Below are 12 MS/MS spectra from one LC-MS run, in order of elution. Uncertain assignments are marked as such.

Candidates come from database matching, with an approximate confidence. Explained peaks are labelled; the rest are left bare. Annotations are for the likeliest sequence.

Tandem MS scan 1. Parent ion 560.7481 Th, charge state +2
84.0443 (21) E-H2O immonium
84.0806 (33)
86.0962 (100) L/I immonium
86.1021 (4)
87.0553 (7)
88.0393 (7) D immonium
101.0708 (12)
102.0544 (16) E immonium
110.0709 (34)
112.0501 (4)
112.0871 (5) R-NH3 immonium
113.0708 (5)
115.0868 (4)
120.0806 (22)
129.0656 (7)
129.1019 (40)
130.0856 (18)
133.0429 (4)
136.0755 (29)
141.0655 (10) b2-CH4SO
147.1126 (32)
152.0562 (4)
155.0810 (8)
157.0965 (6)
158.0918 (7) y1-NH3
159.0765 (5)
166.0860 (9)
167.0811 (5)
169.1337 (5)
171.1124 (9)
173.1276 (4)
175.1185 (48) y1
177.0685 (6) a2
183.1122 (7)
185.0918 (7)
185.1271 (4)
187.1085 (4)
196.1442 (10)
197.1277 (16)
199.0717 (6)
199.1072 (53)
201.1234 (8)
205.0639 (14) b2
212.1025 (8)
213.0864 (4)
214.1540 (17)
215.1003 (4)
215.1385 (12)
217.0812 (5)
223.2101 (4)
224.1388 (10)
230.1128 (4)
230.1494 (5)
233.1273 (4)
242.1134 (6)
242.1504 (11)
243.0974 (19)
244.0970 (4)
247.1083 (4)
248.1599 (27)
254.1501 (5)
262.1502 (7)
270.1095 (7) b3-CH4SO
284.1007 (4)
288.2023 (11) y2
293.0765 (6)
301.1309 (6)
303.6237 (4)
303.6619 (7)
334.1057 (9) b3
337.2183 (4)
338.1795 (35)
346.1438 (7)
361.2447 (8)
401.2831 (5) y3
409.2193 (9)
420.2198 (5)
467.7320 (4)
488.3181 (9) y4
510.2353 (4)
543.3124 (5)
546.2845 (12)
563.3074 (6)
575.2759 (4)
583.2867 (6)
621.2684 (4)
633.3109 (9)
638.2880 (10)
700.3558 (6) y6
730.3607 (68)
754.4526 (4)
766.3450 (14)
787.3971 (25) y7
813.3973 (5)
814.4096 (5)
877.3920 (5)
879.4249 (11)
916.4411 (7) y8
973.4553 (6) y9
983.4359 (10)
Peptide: M(+15.99)GESD(-18.01)DSILR [0.45] or M(+15.99)GESDD(-18.01)SILR [0.45]
Too few site-determining ions to place the modification firmly.
Observed mass: 1119.482 Da

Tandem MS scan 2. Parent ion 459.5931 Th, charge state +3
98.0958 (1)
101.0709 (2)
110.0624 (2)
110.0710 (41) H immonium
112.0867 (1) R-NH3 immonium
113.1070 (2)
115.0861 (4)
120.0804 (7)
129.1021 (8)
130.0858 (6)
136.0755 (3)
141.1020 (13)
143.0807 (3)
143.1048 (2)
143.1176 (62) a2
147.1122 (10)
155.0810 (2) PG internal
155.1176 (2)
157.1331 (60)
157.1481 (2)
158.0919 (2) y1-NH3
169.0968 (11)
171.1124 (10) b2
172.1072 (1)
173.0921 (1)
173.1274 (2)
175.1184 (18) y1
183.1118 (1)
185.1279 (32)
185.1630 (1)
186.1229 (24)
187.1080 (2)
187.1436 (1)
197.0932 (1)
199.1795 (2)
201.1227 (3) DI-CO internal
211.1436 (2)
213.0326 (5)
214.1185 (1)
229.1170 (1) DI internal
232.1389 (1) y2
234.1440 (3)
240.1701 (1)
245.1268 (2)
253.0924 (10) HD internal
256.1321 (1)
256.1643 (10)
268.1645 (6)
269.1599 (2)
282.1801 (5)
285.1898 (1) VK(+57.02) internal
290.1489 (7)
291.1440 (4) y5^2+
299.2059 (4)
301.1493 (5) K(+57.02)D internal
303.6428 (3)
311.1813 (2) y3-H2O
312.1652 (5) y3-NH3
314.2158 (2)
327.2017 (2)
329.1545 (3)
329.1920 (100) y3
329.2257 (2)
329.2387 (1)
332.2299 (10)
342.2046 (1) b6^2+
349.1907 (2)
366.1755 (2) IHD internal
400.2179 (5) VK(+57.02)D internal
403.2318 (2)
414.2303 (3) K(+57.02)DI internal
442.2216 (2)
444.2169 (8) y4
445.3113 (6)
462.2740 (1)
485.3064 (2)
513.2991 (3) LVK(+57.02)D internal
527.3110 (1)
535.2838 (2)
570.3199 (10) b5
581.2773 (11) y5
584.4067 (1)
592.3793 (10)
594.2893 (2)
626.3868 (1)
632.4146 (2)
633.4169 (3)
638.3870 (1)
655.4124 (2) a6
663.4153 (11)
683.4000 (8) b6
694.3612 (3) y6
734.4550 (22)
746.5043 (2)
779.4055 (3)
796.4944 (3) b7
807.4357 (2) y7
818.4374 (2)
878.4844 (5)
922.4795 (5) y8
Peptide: GLVK(+57.02)DIIHDPGR [0.50] or (+57.02)-GIVKDIIHDPGR [0.20]
Observed mass: 1375.757 Da

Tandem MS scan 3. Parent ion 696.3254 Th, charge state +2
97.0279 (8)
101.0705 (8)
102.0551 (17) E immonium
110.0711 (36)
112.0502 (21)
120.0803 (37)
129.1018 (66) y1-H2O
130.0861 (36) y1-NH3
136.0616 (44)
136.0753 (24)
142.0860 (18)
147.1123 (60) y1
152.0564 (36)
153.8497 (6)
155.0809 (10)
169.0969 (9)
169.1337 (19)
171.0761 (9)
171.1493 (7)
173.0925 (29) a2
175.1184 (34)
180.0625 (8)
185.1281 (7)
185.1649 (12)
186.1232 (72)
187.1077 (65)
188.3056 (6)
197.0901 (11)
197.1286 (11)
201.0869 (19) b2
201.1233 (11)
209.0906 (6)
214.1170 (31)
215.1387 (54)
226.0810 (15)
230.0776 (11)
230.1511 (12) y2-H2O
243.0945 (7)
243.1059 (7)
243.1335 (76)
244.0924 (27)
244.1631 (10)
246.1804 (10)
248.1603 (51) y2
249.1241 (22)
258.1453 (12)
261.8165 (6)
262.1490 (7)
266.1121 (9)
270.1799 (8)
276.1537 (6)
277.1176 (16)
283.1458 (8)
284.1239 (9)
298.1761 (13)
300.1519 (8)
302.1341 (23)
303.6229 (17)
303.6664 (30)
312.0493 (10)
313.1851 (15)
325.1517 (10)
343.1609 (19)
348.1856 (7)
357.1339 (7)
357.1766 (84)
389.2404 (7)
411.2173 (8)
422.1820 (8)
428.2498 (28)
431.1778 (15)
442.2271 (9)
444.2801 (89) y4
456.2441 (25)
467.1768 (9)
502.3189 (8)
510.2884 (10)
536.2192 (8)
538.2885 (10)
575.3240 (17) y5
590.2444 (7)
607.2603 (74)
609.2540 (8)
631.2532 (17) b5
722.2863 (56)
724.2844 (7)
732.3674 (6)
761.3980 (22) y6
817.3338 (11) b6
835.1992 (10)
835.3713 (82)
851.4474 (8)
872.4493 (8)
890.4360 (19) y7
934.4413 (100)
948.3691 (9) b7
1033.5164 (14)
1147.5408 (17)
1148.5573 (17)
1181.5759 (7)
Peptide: AEDK(+58.01)EWMPVTK [0.75]
Observed mass: 1390.636 Da

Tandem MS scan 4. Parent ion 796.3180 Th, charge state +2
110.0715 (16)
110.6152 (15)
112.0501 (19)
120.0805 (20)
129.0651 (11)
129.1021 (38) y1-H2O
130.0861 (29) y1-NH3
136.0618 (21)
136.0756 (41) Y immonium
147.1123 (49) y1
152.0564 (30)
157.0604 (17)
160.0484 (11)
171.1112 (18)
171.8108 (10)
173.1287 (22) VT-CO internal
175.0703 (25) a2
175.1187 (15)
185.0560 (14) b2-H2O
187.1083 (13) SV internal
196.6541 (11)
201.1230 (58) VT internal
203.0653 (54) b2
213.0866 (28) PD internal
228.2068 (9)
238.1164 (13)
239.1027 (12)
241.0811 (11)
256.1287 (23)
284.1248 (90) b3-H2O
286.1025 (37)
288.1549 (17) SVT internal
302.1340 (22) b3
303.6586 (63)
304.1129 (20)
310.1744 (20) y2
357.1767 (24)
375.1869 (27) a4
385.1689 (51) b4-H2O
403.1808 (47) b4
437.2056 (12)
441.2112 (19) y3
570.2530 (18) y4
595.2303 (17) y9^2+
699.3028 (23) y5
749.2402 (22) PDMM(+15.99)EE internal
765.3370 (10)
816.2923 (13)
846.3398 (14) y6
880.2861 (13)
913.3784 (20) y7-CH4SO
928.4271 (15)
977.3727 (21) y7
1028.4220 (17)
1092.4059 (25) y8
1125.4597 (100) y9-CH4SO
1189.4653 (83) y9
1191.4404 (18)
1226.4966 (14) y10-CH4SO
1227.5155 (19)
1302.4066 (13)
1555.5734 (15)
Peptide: N(+0.98)SVTPDMM(+15.99)EEMYK [0.95] or N(+0.98)SVTPDM(+15.99)MEEMYK [0.05]
Too few site-determining ions to place the modification firmly.
Chemical formula: C65H102N14O26S3
Explained intensity: 64%
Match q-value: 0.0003
Observed mass: 1590.621 Da

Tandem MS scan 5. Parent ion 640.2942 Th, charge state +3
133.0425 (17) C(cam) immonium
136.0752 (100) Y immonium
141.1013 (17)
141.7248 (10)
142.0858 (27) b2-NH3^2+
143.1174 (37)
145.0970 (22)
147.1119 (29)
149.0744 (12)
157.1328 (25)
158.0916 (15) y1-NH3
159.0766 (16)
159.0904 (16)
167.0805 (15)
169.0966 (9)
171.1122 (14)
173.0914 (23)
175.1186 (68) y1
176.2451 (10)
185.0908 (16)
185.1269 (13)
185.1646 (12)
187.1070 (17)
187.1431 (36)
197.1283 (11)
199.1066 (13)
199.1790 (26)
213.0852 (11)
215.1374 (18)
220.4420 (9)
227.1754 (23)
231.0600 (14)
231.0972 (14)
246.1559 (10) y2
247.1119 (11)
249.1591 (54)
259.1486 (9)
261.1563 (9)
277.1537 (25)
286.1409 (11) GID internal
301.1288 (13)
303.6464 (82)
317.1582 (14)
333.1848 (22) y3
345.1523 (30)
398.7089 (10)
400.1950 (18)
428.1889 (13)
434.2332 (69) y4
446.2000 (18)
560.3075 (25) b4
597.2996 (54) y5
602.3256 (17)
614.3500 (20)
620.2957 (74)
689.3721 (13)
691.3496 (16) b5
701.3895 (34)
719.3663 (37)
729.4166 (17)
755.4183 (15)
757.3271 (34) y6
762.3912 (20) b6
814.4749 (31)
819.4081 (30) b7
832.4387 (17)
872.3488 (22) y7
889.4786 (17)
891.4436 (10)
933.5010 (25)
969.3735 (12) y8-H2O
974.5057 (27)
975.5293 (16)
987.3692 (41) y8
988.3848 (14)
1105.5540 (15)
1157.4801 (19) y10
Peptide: K(+58.01)LLM(+15.99)MAGIDDC(+57.02)YTSAR [0.70]
Observed mass: 1917.861 Da

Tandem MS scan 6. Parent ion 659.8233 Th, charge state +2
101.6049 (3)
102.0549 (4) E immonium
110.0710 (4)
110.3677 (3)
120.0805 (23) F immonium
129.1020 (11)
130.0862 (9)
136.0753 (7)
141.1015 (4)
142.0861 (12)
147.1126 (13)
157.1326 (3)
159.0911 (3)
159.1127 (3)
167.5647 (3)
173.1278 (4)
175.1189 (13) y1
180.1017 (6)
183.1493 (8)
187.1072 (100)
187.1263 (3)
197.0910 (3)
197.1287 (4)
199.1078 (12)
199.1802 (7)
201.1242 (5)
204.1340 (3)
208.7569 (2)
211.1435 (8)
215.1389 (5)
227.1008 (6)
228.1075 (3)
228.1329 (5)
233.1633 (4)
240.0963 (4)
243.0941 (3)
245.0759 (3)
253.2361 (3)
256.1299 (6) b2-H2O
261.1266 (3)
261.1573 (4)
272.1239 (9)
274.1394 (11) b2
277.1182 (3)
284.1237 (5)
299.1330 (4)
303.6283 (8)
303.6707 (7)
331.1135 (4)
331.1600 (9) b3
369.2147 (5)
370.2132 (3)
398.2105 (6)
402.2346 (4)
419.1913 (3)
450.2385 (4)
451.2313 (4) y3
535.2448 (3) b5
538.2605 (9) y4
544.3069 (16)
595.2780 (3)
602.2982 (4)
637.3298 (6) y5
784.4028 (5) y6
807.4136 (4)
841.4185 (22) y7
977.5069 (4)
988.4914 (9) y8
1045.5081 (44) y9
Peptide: SK(+58.01)GFGFVSFER [0.75]
Observed mass: 1317.632 Da

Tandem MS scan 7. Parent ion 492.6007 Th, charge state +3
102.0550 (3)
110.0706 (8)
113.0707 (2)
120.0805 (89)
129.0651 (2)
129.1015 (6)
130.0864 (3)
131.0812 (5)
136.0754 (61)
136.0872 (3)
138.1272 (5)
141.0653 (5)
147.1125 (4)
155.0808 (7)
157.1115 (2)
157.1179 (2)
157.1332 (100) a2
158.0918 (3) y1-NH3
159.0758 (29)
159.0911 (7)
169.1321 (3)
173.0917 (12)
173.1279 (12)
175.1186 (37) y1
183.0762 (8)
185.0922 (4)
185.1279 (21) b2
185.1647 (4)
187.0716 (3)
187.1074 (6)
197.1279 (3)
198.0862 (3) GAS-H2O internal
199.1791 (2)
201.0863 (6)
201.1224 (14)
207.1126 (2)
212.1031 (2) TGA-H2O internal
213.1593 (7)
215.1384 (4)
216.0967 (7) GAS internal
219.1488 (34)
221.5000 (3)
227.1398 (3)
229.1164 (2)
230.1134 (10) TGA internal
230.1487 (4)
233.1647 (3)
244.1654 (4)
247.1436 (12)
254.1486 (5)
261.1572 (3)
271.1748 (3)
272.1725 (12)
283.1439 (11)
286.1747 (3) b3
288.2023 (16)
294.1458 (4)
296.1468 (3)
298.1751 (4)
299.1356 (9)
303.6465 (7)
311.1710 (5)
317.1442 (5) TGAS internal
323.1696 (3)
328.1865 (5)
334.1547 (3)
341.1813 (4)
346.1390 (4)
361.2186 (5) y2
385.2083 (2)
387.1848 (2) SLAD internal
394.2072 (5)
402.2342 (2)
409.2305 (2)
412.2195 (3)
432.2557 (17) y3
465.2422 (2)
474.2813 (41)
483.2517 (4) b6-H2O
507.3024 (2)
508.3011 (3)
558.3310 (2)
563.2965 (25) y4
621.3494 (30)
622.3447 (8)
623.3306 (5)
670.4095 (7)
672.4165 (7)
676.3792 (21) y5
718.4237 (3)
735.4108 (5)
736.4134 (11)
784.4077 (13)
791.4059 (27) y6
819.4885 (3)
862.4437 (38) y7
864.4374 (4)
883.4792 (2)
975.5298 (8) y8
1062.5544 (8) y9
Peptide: AITGASLADIMAK(+58.01)R [0.75]
Observed mass: 1474.780 Da

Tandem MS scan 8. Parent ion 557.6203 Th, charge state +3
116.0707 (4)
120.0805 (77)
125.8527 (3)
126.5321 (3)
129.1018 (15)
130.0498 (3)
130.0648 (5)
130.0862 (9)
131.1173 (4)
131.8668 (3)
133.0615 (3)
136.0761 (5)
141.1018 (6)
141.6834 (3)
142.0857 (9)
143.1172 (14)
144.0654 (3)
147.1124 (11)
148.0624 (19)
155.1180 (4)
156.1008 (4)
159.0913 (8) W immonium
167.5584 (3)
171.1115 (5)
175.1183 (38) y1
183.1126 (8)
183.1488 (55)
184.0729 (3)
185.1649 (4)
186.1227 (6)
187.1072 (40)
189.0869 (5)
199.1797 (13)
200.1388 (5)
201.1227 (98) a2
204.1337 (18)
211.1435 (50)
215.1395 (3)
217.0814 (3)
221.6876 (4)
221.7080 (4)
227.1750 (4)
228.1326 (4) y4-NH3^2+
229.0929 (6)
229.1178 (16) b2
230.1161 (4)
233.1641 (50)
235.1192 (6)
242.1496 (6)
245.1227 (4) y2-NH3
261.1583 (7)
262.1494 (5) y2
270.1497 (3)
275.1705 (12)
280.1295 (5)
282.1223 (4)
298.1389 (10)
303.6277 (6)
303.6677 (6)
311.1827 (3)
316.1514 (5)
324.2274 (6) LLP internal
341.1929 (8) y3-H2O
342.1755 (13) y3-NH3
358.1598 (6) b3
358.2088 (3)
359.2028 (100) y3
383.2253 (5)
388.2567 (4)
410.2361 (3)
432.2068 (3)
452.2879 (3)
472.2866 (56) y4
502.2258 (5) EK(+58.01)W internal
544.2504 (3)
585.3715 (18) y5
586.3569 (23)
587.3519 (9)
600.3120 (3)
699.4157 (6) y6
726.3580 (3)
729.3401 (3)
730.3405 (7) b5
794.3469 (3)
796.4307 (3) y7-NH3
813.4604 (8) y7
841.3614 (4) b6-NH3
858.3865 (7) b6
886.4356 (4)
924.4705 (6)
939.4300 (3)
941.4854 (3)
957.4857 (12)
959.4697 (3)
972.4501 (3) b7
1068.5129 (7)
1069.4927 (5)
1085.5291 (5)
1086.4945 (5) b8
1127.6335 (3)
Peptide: DLEK(+58.01)WQNNLLPSR [0.75]
Observed mass: 1669.839 Da

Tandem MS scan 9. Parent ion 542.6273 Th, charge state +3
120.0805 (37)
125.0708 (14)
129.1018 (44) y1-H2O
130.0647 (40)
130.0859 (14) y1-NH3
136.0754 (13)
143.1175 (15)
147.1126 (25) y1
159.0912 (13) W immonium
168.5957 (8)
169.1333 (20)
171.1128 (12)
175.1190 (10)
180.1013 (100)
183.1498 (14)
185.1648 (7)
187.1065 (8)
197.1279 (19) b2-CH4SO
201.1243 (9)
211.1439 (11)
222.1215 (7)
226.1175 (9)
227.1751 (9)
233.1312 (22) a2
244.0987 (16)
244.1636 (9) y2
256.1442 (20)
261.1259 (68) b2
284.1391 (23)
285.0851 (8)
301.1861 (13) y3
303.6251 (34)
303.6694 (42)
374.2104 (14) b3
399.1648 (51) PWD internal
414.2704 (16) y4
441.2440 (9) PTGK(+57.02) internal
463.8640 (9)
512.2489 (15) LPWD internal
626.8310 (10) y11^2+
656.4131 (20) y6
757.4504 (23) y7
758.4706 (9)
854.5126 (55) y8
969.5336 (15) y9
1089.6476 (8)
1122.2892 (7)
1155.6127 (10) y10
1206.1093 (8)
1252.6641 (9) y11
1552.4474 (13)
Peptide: IM(+15.99)LPWDPTGK(+57.02)IGPK [0.75]
Observed mass: 1624.860 Da

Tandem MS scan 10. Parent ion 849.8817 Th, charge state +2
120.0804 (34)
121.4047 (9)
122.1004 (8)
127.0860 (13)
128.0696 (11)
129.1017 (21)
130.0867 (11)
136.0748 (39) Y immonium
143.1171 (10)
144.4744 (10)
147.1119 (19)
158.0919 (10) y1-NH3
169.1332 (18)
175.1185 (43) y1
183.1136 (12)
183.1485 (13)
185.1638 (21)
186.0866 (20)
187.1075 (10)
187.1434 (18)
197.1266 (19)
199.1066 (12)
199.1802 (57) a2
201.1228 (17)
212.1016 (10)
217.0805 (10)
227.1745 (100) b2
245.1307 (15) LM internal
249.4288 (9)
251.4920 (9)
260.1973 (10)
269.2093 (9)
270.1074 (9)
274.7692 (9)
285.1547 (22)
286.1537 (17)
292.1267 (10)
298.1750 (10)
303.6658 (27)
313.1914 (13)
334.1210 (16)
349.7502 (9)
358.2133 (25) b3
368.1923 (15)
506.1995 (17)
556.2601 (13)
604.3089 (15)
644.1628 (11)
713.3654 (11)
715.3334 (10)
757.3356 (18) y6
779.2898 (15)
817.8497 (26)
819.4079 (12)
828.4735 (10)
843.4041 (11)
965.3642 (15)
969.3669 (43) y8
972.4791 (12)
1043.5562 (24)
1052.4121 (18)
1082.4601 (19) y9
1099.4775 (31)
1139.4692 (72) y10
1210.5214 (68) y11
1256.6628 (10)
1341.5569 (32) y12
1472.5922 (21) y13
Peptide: LLMMAGID(-18.01)DC(+57.02)YTSAR [0.45] or LLMMAGIDD(-18.01)C(+57.02)YTSAR [0.45]
Too few site-determining ions to place the modification firmly.
Observed mass: 1697.749 Da

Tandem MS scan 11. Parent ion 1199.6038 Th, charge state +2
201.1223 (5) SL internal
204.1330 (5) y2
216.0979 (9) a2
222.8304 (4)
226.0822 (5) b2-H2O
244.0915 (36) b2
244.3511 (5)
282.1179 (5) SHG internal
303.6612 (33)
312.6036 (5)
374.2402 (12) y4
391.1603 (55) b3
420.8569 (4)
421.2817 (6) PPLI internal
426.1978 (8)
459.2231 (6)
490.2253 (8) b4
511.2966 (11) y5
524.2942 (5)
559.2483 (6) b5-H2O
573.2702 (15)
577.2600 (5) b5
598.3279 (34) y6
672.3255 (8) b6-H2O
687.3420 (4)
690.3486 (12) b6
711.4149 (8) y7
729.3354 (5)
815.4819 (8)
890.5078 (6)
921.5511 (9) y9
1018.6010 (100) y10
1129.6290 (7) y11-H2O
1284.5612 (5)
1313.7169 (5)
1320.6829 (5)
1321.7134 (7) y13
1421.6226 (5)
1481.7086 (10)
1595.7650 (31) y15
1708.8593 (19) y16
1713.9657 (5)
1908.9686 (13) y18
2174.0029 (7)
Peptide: NEFVSLINC(+57.02)SSQ(+0.98)PPLISHGIGK [0.75] or NEFVSLIN(+0.98)C(+57.02)SSQPPLISHGIGK [0.20]
Too few site-determining ions to place the modification firmly.
Observed mass: 2397.193 Da

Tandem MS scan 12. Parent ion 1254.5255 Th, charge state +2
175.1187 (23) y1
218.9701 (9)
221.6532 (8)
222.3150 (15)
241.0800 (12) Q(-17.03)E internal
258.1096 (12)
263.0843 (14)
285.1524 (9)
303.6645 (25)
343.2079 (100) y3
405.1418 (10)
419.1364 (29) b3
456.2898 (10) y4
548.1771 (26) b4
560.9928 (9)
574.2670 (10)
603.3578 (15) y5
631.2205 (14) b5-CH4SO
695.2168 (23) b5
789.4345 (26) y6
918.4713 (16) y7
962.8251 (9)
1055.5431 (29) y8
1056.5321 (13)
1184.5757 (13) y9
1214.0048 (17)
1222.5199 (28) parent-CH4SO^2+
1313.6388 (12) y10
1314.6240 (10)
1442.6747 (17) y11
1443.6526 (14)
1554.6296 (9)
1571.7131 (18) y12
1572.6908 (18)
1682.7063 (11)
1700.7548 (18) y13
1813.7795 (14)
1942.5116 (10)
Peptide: C(+57.02)FQ(-17.03)EM(+15.99)LEEEEEHEWFIPAR [0.75]
Observed mass: 2507.036 Da

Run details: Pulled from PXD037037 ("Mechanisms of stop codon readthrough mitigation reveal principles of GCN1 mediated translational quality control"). The study's record names Caenorhabditis elegans and Homo sapiens. The protease used was trypsin. Recorded with HCD fragmentation (instrument: Q Exactive HF).